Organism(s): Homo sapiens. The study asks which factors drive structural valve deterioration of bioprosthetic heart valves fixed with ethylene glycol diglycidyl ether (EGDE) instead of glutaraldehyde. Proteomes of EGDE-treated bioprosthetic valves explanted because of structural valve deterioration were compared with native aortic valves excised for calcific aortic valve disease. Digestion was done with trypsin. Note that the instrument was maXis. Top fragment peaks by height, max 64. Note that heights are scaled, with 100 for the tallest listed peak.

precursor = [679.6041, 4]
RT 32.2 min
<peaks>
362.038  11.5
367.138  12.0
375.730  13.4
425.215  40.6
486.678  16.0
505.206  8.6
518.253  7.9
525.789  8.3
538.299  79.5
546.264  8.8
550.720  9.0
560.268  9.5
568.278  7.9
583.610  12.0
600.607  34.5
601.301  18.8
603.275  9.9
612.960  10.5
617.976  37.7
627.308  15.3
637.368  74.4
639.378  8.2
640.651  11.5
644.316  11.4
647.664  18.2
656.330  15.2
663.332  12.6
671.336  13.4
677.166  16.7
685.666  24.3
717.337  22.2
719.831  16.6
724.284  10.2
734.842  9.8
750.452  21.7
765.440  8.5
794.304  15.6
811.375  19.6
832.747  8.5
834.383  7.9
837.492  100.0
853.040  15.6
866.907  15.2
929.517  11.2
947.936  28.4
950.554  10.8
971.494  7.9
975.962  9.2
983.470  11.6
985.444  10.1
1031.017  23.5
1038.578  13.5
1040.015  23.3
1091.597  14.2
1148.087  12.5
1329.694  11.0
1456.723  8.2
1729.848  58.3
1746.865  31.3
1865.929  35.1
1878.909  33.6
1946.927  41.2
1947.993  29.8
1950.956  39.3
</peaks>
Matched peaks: 425.215 = y3 +YSR; 538.299 = y4 +L; 637.368 = y5 +V; 750.452 = y6 +L; 375.730 = y6++; 837.492 = y7 +S; 560.268 = b14+++; 1878.909 = b16 +SL; 983.470 = b17++ +S; 1040.015 = b18++ +L; 1031.017 = b18-H2O++
Rank 1: VC(cam)KEFSHLGKEDFTSLSLVLYSR, 0.90
Chemical formula: C122H191N31O37S; Monoisotopic mass: 2714.3738 Da; Matched intensity: 33%; Bonds covered: 6 of 22; From protein: Vitamin D-binding protein (GC, P02774); Protein positions: 28-50; Species: Homo sapiens; Measured neutral mass: 2714.387 Da